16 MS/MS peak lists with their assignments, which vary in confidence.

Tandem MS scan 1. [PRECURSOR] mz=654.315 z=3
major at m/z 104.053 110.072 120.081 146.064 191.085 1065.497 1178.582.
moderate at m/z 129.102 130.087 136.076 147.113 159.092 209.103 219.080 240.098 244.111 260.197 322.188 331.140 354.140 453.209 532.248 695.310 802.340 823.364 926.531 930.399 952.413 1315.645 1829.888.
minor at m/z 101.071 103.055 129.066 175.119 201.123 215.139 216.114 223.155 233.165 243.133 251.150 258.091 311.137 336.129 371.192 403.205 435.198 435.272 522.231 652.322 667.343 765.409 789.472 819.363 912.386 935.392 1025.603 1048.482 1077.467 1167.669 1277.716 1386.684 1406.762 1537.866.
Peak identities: no assignments
Call: not identified

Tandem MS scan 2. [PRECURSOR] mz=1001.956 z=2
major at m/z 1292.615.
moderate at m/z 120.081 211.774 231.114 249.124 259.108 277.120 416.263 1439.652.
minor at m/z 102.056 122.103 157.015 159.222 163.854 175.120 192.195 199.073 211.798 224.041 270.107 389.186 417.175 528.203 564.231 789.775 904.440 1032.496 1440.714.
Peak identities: 175.120 (y1); 416.263 (y3); 904.440 (y7); 1032.496 (y8); 1292.615 (y10); 277.120 (b2); 564.231 (b5); 259.108 (b2-18); 102.056 (a1); 249.124 (a2); 389.186 (int PYQ); 120.081 (F immonium)
Call: EFESAFPYQETE(+14.02)DQLR (15%); alternatively EFESAFPYQE(+14.02)TEDQLR (15%); alternatively EFESAFPYQETED(+14.02)QLR (10%)
Too few site-determining ions to place the modification firmly.

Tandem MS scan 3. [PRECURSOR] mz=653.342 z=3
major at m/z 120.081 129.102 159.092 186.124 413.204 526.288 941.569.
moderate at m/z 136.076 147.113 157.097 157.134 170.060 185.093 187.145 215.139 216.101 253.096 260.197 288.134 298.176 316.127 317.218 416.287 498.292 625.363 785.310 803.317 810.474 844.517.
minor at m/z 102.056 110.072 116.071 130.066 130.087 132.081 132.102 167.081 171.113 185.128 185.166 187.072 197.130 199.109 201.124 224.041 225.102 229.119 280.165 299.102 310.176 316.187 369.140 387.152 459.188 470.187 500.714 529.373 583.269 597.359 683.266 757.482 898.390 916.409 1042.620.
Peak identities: 132.102 (y1); 260.197 (y2); 317.218 (y3); 416.287 (y4); 529.373 (y5); 757.482 (y7); 844.517 (y8); 941.569 (y9); 1042.620 (y10); 316.127 (b2); 459.188 (b3); 803.317 (b7); 916.409 (b8); 785.310 (b7-18); 898.390 (b8-18); 288.134 (a2); 280.165 (int PSL-18); 298.176 (int PSL); 316.187 (int TLT); 387.152 (int EE(+14.02)GG); 413.204 (int PSLD); 526.288 (int PSLDL); 102.056 (E immonium); 159.092 (W immonium)
Call: WEE(+14.02)GGETLTPSLDLVGKI (80%); alternatively WEEGGE(+14.02)TLTPSLDLVGKI (10%)
Too few site-determining ions to place the modification firmly.

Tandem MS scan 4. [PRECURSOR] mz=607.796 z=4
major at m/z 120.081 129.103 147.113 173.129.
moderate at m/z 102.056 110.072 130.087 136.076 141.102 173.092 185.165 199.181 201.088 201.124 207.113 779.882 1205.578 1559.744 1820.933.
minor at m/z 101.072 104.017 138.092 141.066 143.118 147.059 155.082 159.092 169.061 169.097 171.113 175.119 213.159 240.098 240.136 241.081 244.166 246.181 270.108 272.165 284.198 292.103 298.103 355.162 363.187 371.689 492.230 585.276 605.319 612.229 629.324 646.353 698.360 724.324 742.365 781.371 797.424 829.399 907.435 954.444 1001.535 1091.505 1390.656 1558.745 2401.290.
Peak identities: 147.113 (y1); 363.187 (y3); 492.230 (y4); 605.319 (y5); 742.365 (y6); 371.689 (y6(2+)); 829.399 (y7); 1091.505 (y9); 1390.656 (y12); 1558.745 (y14); 779.882 (y14(2+)); 129.103 (y1-18); 130.087 (y1-17); 173.092 (y3-18(2+)); 169.061 (b2-17); 298.103 (b3-17); 612.229 (b6-17); 724.324 (b7-18); 101.072 (a1); 240.136 (int PAA); 355.162 (int PAAD); 102.056 (E immonium); 110.072 (H immonium); 120.081 (F immonium); 1559.744 (y14 13C)
Call: QGEEQGLKPAADLDFSHIQ(+0.98)SEK (90%)
Chemical formula: C104H162N28O39
Monoisotopic mass: 2427.1554 Da

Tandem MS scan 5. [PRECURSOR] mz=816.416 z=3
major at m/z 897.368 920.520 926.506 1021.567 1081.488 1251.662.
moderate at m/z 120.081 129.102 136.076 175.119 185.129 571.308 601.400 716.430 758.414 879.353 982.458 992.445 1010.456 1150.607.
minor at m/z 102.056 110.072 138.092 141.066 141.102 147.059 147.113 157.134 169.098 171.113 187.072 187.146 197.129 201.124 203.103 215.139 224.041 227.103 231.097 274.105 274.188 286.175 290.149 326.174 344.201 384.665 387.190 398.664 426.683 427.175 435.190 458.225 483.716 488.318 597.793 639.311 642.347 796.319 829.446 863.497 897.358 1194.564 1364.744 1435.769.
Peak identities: 274.188 (y2); 488.318 (y4); 601.400 (y5); 716.430 (y6); 863.497 (y7); 920.520 (y8); 1021.567 (y9); 1150.607 (y10); 1251.662 (y11); 1364.744 (y12); 1435.769 (y13); 796.319 (b6); 398.664 (b6(2+)); 897.368 (b7); 1010.456 (b8); 1081.488 (b9); 1194.564 (b10); 597.793 (b10(2+)); 879.353 (b7-18); 992.445 (b8-18); 639.311 (b11-18(2+)); 147.059 (a1); 982.458 (a8); 157.134 (int IA-28); 185.129 (int IA); 187.146 (int TI-28); 197.129 (int TI-18); 203.103 (int TE-28); 215.139 (int TI); 231.097 (int TE); 286.175 (int TIA); 435.190 (int ETGF); 102.056 (E immonium); 110.072 (H immonium); 120.081 (F immonium)
Call: C[+71.0371]AHFEHTIAITETGFDILTRV at M+2 (90%)

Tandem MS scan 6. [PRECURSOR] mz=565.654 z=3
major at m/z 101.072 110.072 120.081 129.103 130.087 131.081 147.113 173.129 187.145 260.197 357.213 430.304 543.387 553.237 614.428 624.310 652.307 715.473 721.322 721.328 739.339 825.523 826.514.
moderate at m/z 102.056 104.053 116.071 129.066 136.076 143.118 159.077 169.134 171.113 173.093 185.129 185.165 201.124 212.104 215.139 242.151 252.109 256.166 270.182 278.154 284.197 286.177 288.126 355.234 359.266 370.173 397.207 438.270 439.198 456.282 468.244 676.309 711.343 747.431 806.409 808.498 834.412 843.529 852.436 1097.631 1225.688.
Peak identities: 147.113 (y1); 260.197 (y2); 359.266 (y3); 430.304 (y4); 543.387 (y5); 614.428 (y6); 715.473 (y7); 843.529 (y8); 159.077 (b2); 439.198 (b4); 553.237 (b5); 652.307 (b6); 739.339 (b7); 370.173 (b7(2+)); 129.103 (y1-18); 130.087 (y1-17); 825.523 (y8-18); 721.328 (b7-18); 834.412 (b8-18); 131.081 (a2); 624.310 (a6); 711.343 (a7); 143.118 (int AV-28); 171.113 (int AV); 173.093 (int TA); 173.129 (int SL-28); 185.129 (int AL); 201.124 (int SL); 242.151 (int LQ); 252.109 (int HN); 256.166 (int ALA); 284.197 (int LAV); 286.177 (int TAL); 355.234 (int ALAV); 357.213 (int TALA); 101.072 (Q immonium); 110.072 (H immonium)
Call: SAE(+14.02)HNVSLQTALAVIK (85%)
Chemical formula: C74H127N21O24
Monoisotopic mass: 1693.9363 Da

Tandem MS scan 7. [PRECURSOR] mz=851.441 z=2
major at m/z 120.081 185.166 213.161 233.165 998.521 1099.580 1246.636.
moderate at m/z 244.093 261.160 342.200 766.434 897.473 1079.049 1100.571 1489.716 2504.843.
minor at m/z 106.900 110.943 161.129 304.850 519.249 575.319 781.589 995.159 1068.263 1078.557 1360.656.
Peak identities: no assignments
Call: none found

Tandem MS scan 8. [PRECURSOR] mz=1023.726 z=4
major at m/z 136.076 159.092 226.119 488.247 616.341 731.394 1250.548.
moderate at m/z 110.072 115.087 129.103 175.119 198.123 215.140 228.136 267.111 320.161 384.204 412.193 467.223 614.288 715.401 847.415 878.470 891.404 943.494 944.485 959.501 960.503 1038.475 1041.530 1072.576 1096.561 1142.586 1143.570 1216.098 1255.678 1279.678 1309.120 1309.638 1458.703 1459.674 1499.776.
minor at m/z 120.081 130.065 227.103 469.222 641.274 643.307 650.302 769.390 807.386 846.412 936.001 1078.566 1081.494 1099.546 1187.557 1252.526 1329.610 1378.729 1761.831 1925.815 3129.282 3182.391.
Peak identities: no assignments
Call: no reliable match

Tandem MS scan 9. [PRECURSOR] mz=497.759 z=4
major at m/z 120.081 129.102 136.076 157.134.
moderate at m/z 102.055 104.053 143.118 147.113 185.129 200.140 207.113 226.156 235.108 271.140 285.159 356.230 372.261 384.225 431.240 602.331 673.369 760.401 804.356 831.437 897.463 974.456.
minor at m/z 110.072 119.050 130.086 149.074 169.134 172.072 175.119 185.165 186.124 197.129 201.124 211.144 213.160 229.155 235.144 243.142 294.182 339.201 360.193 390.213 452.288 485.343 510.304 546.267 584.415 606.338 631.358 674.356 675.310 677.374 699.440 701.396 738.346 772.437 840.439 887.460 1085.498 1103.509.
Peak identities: 147.113 (y1); 294.182 (y2); 431.240 (y3); 546.267 (y4); 675.310 (y5); 804.356 (y6); 974.456 (y8); 1103.509 (y9); 185.129 (b2); 129.102 (y1-18); 130.086 (y1-17); 1085.498 (y9-18); 157.134 (a2); 360.193 (int PVY); 102.055 (E immonium); 110.072 (H immonium); 120.081 (F immonium); 136.076 (Y immonium)
Call: LAGGKPVYVEGLEEN(+0.98)HFK (99%)
Chemical formula: C91H138N22O28
Monoisotopic mass: 1987.0051 Da

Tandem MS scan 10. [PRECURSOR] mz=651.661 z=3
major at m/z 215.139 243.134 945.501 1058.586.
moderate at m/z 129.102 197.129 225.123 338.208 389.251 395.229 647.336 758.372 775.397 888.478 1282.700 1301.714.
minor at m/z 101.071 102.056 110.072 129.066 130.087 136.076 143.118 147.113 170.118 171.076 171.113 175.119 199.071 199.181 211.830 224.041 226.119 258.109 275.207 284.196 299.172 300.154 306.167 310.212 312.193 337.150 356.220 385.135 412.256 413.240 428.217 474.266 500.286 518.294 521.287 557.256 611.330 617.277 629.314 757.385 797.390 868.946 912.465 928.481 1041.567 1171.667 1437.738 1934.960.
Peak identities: 175.119 (y1); 474.266 (y4); 611.330 (y5); 306.167 (y5(2+)); 797.390 (y7); 1437.738 (y12); 868.946 (y15(2+)); 912.465 (y16(2+)); 629.314 (b6); 199.071 (b2-18); 385.135 (b4-18); 102.056 (a1); 110.072 (H immonium)
Call: ESDAILREEIAN(+0.98)HGLER (90%)
Chemical formula: C81H133N25O31
Monoisotopic mass: 1951.9599 Da

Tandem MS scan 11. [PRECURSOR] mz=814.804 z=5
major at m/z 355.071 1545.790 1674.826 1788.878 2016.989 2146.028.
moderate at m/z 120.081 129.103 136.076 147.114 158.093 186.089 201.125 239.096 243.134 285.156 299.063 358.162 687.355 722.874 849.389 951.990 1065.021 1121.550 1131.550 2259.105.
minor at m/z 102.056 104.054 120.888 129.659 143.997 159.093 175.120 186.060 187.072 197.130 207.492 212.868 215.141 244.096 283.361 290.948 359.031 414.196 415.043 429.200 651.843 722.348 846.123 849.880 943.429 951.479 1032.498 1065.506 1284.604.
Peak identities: 175.120 (y1); 849.389 (y7); 651.843 (y11(2+)); 687.355 (y12(2+)); 722.874 (y13(2+)); 1545.790 (y14); 1674.826 (y15); 1788.878 (y16); 951.479 (y17(2+)); 2016.989 (y18); 2146.028 (y19); 2259.105 (y20); 186.089 (b2); 285.156 (b3); 414.196 (b4); 1065.021 (y19-17(2+)); 1121.550 (y20-17(2+)); 943.429 (b9-17); 158.093 (a2); 187.072 (int GE); 197.130 (int LT-18); 201.125 (int SL); 215.141 (int LT); 243.134 (int IE); 358.162 (int IED); 429.200 (int DEAI); 102.056 (E immonium); 120.081 (F immonium)
Call: NAVENGEFVVHVSDEAIIEDINETAASLRPDESELTR at M+1 (45%); alternatively NAVEN(+0.98)GEFVVHVSDEAIIEDINETAASLRPDESELTR (45%)
Deamidation and a 13C precursor both add about 1 Da.

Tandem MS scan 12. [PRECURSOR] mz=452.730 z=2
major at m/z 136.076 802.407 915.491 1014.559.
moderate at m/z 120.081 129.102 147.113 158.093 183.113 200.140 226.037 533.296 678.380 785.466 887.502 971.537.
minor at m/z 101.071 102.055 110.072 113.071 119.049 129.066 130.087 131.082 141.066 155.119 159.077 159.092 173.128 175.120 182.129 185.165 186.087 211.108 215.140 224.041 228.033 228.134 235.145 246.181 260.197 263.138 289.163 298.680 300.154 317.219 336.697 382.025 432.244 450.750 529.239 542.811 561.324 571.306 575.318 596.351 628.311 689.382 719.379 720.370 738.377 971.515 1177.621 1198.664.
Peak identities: 147.113 (y1); 260.197 (y2); 317.219 (y3); 432.244 (y4); 533.296 (y5); 719.379 (y6); 186.087 (b2); 129.102 (y1-18); 130.087 (y1-17); 158.093 (a2); 159.092 (W immonium)
Call: NAWTN(+0.98)GLK (95%)
Chemical formula: C40H61N11O13
Monoisotopic mass: 903.4450 Da

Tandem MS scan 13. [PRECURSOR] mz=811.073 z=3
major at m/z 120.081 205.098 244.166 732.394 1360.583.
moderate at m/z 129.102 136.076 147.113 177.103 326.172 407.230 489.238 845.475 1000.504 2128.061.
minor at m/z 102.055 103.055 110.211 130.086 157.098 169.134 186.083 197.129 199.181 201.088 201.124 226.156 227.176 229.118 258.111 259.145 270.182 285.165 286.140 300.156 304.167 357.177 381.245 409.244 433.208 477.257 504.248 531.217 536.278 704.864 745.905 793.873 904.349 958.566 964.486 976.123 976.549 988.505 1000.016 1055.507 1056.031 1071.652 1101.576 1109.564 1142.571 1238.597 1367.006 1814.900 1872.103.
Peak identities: 147.113 (y1); 244.166 (y2); 407.230 (y3); 536.278 (y4); 732.394 (y6); 845.475 (y7); 958.566 (y8); 1071.652 (y9); 704.864 (y12(2+)); 1814.900 (y15); 964.486 (y16(2+)); 1000.016 (y17(2+)); 2128.061 (y18); 1142.571 (y20(2+)); 205.098 (b2); 304.167 (b3); 433.208 (b4); 504.248 (b5); 1360.583 (b12); 129.102 (y1-18); 130.086 (y1-17); 226.156 (y2-18); 1055.507 (y18-18(2+)); 1056.031 (y18-17(2+)); 177.103 (a2); 157.098 (int GV); 169.134 (int PV-28); 197.129 (int PV); 199.181 (int IL-28); 201.088 (int EA); 201.124 (int VE-28); 227.176 (int IL); 229.118 (int VE); 286.140 (int GVE); 300.156 (int VEA); 326.172 (int PVE); 357.177 (int GVEA); 489.238 (int PVEY); 102.055 (E immonium); 120.081 (F immonium); 136.076 (Y immonium)
Call: FGVEALYQDALDILLPVEYPK, carrying a calcium ion in place of two protons (+37.947 Da) at an undetermined site (90%)

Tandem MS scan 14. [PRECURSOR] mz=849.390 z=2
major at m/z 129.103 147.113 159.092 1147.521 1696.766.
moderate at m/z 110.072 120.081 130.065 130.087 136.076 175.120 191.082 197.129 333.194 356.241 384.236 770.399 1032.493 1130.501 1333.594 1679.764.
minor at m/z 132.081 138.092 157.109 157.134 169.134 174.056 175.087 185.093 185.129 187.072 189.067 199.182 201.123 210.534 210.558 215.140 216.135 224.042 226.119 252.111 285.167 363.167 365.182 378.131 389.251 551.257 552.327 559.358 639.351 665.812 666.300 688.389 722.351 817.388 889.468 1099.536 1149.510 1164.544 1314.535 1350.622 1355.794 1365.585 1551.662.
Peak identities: 147.113 (y1); 365.182 (y2); 551.257 (y3); 1314.535 (y10); 285.167 (b2); 384.236 (b3); 552.327 (b5); 639.351 (b6); 770.399 (b7); 1032.493 (b9); 1147.521 (b10); 1333.594 (b11); 1551.662 (b12); 129.103 (y1-18); 130.087 (y1-17); 1130.501 (b10-17); 356.241 (a3); 169.134 (int VP-28); 197.129 (int VP); 378.131 (int FDD); 120.081 (F immonium); 159.092 (W immonium)
Call: RQVPASMFDDWW(+31.99)K (65%); alternatively RQVPASMFDDW(+31.99)WK (25%)
Too few site-determining ions to place the modification firmly.

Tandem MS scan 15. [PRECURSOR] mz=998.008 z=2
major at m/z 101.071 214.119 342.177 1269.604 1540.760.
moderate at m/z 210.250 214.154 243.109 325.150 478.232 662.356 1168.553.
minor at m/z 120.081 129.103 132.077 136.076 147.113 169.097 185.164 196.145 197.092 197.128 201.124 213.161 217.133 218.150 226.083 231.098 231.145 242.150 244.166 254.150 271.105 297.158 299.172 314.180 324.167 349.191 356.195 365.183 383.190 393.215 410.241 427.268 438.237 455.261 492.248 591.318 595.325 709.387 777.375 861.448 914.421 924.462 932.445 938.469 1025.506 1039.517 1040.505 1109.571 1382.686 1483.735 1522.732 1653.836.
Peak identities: no assignments
Call: none found

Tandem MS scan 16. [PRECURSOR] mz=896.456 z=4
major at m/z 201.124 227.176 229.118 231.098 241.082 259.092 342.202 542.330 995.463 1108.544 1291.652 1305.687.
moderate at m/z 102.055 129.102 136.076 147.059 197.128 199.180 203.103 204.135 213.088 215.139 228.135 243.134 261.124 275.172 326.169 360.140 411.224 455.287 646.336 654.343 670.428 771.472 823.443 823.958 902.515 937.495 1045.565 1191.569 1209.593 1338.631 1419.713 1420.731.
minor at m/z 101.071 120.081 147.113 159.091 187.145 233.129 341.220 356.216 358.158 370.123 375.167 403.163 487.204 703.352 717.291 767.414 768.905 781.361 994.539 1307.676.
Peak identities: 147.113 (y1); 204.135 (y2); 275.172 (y3); 542.330 (y6); 670.428 (y7); 771.472 (y8); 902.515 (y9); 1045.565 (y10); 1305.687 (y12); 1419.713 (y13); 823.443 (y15(2+)); 937.495 (y17(2+)); 229.118 (b2); 403.163 (b3); 781.361 (b6); 995.463 (b8); 1108.544 (b9); 1209.593 (b10); 1338.631 (b11); 129.102 (y1-18); 1191.569 (b10-18); 201.124 (a2); 375.167 (a3); 187.145 (int LT-28); 197.128 (int LT-18); 199.180 (int II-28); 203.103 (int TE-28); 213.088 (int TE-18); 215.139 (int LT); 227.176 (int II); 228.135 (int LN); 231.098 (int TE); 233.129 (int PY-28); 241.082 (int EE-18); 243.134 (int EL); 259.092 (int EE); 261.124 (int PY); 341.220 (int ILN); 342.202 (int LDI); 360.140 (int TEE); 455.287 (int LDII); 487.204 (int EELD); 101.071 (Q immonium); 102.055 (E immonium); 136.076 (Y immonium)
Call: DLC[+71.0371]LQHDVLTEEELDIILNPYE[+14.0157]MTKPGIAGK (35%)

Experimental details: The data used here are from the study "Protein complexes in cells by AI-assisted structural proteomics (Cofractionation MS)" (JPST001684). The sample analysed here came from Bacillus subtilis subsp. subtilis str. 168. Cleavage enzyme: trypsin. Instrument of acquisition: Q Exactive.